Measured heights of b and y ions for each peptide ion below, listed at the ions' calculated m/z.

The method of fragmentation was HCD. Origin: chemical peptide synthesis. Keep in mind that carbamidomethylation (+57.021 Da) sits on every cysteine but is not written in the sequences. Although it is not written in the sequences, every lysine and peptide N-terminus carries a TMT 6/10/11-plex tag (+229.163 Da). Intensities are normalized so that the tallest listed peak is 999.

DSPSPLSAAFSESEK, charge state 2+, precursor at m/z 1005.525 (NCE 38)
345.197	999	b1
376.276	639	y1
432.229	669	b2
505.318	170	y2
529.282	80	b3
592.350	380	y3
616.314	500	b4
713.367	30	b5
721.393	130	y4
808.425	290	y5
826.451	180	b6
913.483	180	b7
955.493	260	y6
984.520	160	b8
1026.531	230	y7
1055.557	170	b9
1097.568	150	y8
1184.600	190	y9
1202.625	60	b10
1289.657	20	b11
1394.736	150	y11
1418.700	30	b12
1481.769	40	y12
1578.821	60	y13
1634.775	20	b14
1665.853	40	y14

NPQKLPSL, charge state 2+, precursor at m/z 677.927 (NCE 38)
219.134	40	y2
316.187	150	y3
344.213	999	b1
429.271	30	y4
441.266	50	b2
463.795	649	b4++
520.337	689	b5++
568.863	30	b6++
569.324	90	b3
612.379	110	b7++
786.529	60	y5
914.587	20	y6
926.582	40	b4
1011.640	250	y7
1039.666	30	b5

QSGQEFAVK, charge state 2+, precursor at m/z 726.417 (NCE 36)
358.229	460	b1
376.276	999	y1
445.261	100	b2
475.344	250	y2
546.381	260	y3
630.341	90	b4
693.450	330	y4
759.383	420	b5
822.492	80	y5
906.452	290	b6
977.489	470	b7
1076.557	290	b8
1094.604	450	y8

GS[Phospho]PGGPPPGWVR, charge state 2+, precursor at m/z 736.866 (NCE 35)
175.119	559	y1
274.187	60	y2
287.192	320	b1
454.190	290	b2
517.288	30	y4
614.341	100	y5
665.286	210	b5
711.394	100	y6
808.446	330	y7
865.468	140	y8
922.489	70	y9
1019.542	999	y10

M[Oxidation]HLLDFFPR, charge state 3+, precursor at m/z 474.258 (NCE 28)
175.119	70	y1
257.636	410	b2++
272.172	150	y2
314.178	290	b3++
370.720	40	b4++
377.206	120	b1
419.240	150	y3
428.233	170	b5++
501.768	10	b6++
514.265	999	b2
522.785	10	y8++
566.309	689	y4
627.349	110	b3
681.336	929	y5
794.420	669	y6
907.504	60	y7

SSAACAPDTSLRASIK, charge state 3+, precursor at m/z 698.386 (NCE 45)
317.202	440	b1
376.276	669	y1
402.269	40	y5++
404.234	559	b2
458.811	40	y6++
475.271	889	b3
489.360	240	y2
502.327	40	y7++
546.308	909	b4
552.851	480	y8++
576.392	420	y3
647.429	529	y4
658.890	80	y10++
694.409	60	y11++
706.339	999	b5
723.864	40	b12++
759.383	20	b13++
774.424	30	y12++
777.376	629	b6
802.899	20	b14++
803.530	30	y5
809.943	30	y13++
845.461	50	y14++
859.441	10	b15++
874.429	20	b7
888.977	30	y15++
989.456	240	b8
1003.646	40	y7
1090.504	40	b9
1104.694	160	y8
1177.536	30	b10
1219.721	20	y9
1290.620	20	b11
1316.774	170	y10
1387.811	60	y11
1446.721	10	b12
1547.841	40	y12
1618.878	30	y13

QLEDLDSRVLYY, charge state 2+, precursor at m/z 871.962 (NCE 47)
182.081	50	y1
345.145	130	y2
358.229	729	b1
471.313	290	b2
593.817	30	b8++
600.355	280	b3
713.398	50	y5
715.382	999	b4
800.430	589	y6
828.466	110	b5
915.457	40	y7
943.493	370	b6
1028.541	110	y8
1030.525	100	b7